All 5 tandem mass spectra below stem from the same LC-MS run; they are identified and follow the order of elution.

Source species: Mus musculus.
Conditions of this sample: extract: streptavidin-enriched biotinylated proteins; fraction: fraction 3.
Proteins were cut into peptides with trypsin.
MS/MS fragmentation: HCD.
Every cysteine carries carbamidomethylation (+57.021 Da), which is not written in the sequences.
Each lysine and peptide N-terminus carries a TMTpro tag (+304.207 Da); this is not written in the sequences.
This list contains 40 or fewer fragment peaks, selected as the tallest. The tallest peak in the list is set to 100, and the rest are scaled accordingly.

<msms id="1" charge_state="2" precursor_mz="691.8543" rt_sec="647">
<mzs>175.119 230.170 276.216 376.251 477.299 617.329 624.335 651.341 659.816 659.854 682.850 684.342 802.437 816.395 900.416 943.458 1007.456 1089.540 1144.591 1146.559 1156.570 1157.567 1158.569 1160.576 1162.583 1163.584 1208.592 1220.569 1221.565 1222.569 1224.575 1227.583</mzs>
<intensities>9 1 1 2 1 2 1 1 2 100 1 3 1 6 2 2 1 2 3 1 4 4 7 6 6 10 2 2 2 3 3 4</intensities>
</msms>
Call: ATM[Oxidation]QNLNDR, 0.90
PTMs: oxidation on M3; Matched intensity: 63%; Backbone bonds with an ion: 4 of 8; Precursor neutral mass: 1381.694 Da; Order not fixed by the main ion series: Q4-D8
Marked peaks: y1 175.119, b1 376.251, b2 477.299, b3 624.335, precursor-CH4SO 2+ 659.854, precursor-H2O 2+ 682.850, b5-CH4SO 802.437, y8-CH4SO 943.458, y8 1007.456, b8-CH4SO 1144.591, b8 1208.592

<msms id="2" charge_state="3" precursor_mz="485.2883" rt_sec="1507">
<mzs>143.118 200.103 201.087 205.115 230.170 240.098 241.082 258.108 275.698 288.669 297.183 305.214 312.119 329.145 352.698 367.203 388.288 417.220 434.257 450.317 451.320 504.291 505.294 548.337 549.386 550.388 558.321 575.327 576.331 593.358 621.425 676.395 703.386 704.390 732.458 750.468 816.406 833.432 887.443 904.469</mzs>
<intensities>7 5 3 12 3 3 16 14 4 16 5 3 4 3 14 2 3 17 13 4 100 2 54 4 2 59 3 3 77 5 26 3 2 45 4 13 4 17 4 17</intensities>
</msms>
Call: EAAQEAVK, 0.99
PTMs: only the fixed ones; Matched intensity: 80%; Backbone bonds with an ion: 7 of 7; Precursor neutral mass: 1452.843 Da; Order not fixed by the main ion series: none
Marked peaks: internal AQ 200.103, internal EA 201.087, internal QE-H2O 240.098, internal QE 258.108, y2 2+ 275.698, tag ion 305.214, internal AQE 329.145, b1 434.257, y1 451.320, b2 505.294, a3 548.337, y2 550.388, b3-H2O 558.321, b3 576.331, y3 621.425, a4 676.395, b4 704.390, y4-H2O 732.458, y4 750.468, b5-NH3 816.406, b5 833.432, b6-NH3 887.443, b6 904.469

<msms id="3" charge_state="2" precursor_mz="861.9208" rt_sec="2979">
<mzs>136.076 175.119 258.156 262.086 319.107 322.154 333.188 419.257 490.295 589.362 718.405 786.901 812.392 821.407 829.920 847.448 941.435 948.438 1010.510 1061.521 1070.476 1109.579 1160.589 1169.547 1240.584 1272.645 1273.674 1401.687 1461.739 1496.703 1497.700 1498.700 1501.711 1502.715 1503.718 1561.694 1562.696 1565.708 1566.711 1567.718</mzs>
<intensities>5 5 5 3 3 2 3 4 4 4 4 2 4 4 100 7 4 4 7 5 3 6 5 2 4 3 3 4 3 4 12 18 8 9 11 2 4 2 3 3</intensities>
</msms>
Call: NAVEEYVYEM[Oxidation]R, 0.99
PTMs: oxidation on M10; Matched intensity: 62%; Backbone bonds with an ion: 10 of 10; Protein: Heat shock 70 kDa protein 4 (Hspa4, Q61316); Precursor neutral mass: 1721.827 Da; Order not fixed by the main ion series: none
Marked peaks: imm Y 136.076, y1 175.119, y2-CH4SO 258.156, y2 322.154, b1 419.257, b2 490.295, b3 589.362, b4 718.405, y6-CH4SO 812.392, precursor-CH4SO 2+ 829.920, b5 847.448, y7-CH4SO 941.435, b6 1010.510, y8-CH4SO 1070.476, b7 1109.579, y9-CH4SO 1169.547, y10-CH4SO 1240.584, b8 1272.645, b9 1401.687

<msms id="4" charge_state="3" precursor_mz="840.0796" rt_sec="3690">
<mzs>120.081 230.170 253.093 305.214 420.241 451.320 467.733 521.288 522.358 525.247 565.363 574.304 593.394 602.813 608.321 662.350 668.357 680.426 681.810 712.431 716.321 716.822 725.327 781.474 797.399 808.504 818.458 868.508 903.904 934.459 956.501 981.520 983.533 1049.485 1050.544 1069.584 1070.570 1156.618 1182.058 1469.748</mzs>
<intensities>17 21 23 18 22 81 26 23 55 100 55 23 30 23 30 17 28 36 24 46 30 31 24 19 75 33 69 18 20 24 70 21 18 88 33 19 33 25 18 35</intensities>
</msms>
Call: DTFEHDPSESIDEFNK, 0.99
PTMs: only the fixed ones; Matched intensity: 65%; Backbone bonds with an ion: 12 of 15; Protein: Bcl-2-associated transcription factor 1 (Bclaf1, Q8K019); Precursor neutral mass: 2517.217 Da; Order not fixed by the main ion series: P7-E9, D12-E13
Marked peaks: imm F 120.081, internal HD 253.093, tag ion 305.214, b1 420.241, y1 451.320, b5 2+ 467.733, b2 521.288, b6 2+ 525.247, y2 565.363, b3 668.357, b9 2+ 681.810, y3 712.431, b10-H2O 2+ 716.321, b10-H2O 2+ isotope 716.822, b10 2+ 725.327, b4 797.399, b13 2+ 903.904, b5 934.459, y5 956.501, b6 1049.485, y6 1069.584, y7 1156.618, y10 1469.748

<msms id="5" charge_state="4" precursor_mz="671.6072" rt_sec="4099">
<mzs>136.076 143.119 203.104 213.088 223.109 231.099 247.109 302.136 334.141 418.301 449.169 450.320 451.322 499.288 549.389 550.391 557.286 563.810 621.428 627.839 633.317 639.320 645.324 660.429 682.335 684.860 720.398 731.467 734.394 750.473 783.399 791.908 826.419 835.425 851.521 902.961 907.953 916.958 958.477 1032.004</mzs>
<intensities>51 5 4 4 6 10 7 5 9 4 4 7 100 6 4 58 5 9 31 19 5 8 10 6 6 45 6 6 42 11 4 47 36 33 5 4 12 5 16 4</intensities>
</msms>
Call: LLEAHEEQNVDSYTEAVK, 0.99
PTMs: only the fixed ones; Matched intensity: 87%; Backbone bonds with an ion: 15 of 17; Protein: Alpha-soluble NSF attachment protein (Napa, Q9DB05); Precursor neutral mass: 2682.400 Da; Order not fixed by the main ion series: L2-E3, H5-E6
Marked peaks: imm Y 136.076, internal TE-CO 203.104, internal TE-H2O 213.088, internal TE 231.099, internal VDS 302.136, b1 418.301, y1 451.322, b6 2+ 499.288, y2 550.391, b7 2+ 563.810, y3 621.428, b8 2+ 627.839, b3 660.429, b9 2+ 684.860, b4 731.467, b10 2+ 734.394, y4 750.473, b11-NH3 2+ 783.399, b11 2+ 791.908, b12-H2O 2+ 826.419, b12 2+ 835.425, y5 851.521, b13-H2O 2+ 907.953, b13 2+ 916.958, b14-H2O 2+ 958.477, b15 2+ 1032.004